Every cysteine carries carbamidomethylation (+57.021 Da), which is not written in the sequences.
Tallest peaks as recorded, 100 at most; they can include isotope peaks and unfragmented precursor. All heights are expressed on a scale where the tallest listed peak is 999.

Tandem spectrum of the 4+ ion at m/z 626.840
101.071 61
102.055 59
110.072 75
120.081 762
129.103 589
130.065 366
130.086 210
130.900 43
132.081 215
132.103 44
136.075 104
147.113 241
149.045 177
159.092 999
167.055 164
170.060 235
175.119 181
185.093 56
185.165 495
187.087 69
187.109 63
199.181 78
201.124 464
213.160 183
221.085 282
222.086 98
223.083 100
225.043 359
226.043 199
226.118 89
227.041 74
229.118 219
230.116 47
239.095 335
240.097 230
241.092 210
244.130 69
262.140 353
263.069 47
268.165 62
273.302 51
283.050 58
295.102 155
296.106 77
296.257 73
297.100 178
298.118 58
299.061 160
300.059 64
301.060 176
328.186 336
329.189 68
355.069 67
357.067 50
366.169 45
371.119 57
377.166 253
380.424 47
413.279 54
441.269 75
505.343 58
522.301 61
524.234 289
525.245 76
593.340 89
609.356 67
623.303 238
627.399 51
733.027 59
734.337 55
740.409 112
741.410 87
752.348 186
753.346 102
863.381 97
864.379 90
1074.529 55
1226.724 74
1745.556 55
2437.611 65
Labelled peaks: 147.113 [y1], 262.140 [y2], 377.166 [y3], 524.234 [y4], 623.303 [y5], 752.348 [y6], 213.160 [b2], 328.186 [b3], 441.269 [b4], 129.103 [y1-H2O], 130.086 [y1-NH3], 244.130 [y2-H2O], 734.337 [y6-H2O], 863.381 [y7-NH3], 185.165 [a2], 201.124 [internal SI], 229.118 [internal LD], 101.071 [Imm-Q], 102.055 [Imm-E], 120.081 [Imm-F], 159.092 [Imm-W], 329.189 [b3 iso1], 753.346 [y6 iso1], 864.379 [y7-NH3 iso1]
Assignment: VLDIIATINKGSIVWQEVFDDK picked at isotope +1
Conf.: uncertain
Alternative assignments: VLDIIATIN[+0.9840]KGSIVWQEVFDDK - outside chance; VLDIIATINKGSIVWQ[+0.9840]EVFDDK - outside chance
From protein: Beta-hexosaminidase subunit beta (HEXB, P07686); Protein positions: 391-412; Organism: Homo sapiens

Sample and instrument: The sample was prepared from Homo sapiens. Enzymatic digestion was performed using trypsin. Frag. method: HCD.